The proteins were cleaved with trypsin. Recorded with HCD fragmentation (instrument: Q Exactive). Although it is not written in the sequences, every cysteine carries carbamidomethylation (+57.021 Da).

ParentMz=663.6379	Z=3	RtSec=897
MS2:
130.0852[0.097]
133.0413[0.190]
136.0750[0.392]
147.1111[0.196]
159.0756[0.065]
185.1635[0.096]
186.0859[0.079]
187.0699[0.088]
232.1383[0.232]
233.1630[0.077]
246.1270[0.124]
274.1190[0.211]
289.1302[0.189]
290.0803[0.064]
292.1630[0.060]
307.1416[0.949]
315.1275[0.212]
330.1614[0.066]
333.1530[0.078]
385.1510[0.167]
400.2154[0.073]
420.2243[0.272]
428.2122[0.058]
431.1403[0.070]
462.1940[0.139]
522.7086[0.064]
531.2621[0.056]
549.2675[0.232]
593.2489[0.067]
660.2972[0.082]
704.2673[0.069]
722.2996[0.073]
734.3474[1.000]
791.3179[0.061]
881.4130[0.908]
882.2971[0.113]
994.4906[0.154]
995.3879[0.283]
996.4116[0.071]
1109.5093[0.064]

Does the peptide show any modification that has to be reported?
No modification to report.

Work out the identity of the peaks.
147.1111: y1 +K
307.1416: y2 +C
420.2243: y3 +I
549.2675: y4 +E
734.3474: y6 +GQ
881.4130: y7 +F
994.4906: y8 +L
292.1630: b2 +YK
593.2489: b5 +DAD
722.2996: b6 +E
130.0852: y1-17
289.1302: y2-18
531.2621: y4-18
660.2972: y5-17
330.1614: y5-18(2+)
159.0756: int. DA-28
186.0859: int. GQ
187.0699: int. DA
246.1270: int. CL-28
274.1190: int. CL
290.0803: int. EC
315.1275: int. GQE
333.1530: int. FGQ
428.2122: int. GQEI
431.1403: int. DADE
462.1940: int. FGQE
133.0413: immonium C(cam)
136.0750: immonium Y

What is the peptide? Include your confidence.
YKDADECLLFGQEICK
Est. probability: 99%
Other candidates: -

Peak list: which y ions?
y1, y2, y3, y4, y6, y7 and y8.

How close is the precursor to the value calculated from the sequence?
Error in ppm: -5.1 (calculated m/z 663.6413).

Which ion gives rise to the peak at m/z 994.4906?
That peak, m/z 994.4906, is y8: the last 8 residues (LFGQEICK), charge 1+.